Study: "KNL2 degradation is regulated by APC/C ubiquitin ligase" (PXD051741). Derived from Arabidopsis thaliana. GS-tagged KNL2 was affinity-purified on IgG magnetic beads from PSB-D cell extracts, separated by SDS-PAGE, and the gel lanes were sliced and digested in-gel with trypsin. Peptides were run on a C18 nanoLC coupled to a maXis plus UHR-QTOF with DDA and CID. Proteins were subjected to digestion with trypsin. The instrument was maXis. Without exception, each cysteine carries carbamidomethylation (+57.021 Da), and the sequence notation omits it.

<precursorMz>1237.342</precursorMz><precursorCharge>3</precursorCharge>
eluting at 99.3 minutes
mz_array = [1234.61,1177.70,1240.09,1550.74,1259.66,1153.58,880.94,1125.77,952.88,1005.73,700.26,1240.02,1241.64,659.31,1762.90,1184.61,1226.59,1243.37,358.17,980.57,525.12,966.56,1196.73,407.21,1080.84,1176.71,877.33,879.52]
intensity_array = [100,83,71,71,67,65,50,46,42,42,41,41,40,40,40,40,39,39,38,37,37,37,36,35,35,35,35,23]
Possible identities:
#1 VVQIPVTAATTIPIPSFLTPIPDSLDTLMEFINR (low, 60%)
#2 another sequence or form (low, 40%)
Fragment annotation: {"1550.74": "y13", "880.94": "y15(2+)", "1153.58": "y20(2+)", "879.52": "b9", "980.57": "b10", "1234.61": "y10-NH3"}